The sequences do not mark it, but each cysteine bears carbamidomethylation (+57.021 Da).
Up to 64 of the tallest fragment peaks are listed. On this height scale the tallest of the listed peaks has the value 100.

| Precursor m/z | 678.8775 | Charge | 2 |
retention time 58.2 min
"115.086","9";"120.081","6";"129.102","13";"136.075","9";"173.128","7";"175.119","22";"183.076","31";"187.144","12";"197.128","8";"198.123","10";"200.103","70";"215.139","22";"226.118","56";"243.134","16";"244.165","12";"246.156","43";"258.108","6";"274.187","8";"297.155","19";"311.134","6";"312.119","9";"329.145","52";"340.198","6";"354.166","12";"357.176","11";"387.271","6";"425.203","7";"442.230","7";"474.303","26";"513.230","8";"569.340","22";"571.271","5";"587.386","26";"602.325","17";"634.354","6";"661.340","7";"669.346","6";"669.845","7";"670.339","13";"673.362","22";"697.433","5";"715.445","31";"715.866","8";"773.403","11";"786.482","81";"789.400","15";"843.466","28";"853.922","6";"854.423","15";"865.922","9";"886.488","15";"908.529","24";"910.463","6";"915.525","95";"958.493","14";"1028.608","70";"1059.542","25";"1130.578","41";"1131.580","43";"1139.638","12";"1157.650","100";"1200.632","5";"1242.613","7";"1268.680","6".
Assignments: 175.119 is y1 +R | 274.187 is y2 +V | 387.271 is y3 +L | 474.303 is y4 +S | 587.386 is y5 +L | 715.445 is y6 +Q | 786.482 is y7 +A | 915.525 is y8 +E | 1028.608 is y9 +L | 1157.650 is y10 +E | 200.103 is b2 +AQ | 329.145 is b3 +E | 442.230 is b4 +L | 571.271 is b5 +E | 697.433 is y6-H2O | 1139.638 is y10-H2O | 1268.680 is y11-NH3 | 634.354 is y11-H2O++ | 183.076 is b2-NH3 | 311.134 is b3-H2O | 312.119 is b3-NH3 | 425.203 is b4-NH3 | 215.139 is EL-CO internal | 243.134 is EL internal | 258.108 is QE internal
Ranked matches:
1. AQELEAQLSLVR 99%
Modifications: none; Chemical formula: C58H101N17O20; Calculated mass: 1355.7409 Da; Precursor mass error: -0.3 ppm; Cleavages seen: 10 of 11; Protein match: Pleckstrin homology domain-containing family M member 2 (PLEKHM2, Q8IWE5); Protein positions: 524-535; Taxon: Homo sapiens; Cleavage: one end was not made by the enzyme; Residues whose order the peaks leave open: A1-Q2

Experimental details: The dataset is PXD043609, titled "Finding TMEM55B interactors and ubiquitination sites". The sample was prepared from Homo sapiens. Recorded for this sample: strain: U2OS; material: cells; genotype: overexpression of TMEM55B-GFP; extract: GFP immunoprecipitation, gel bands. The peptides result from digestion with trypsin. Instrument and fragmentation method: Orbitrap Fusion Lumos, HCD.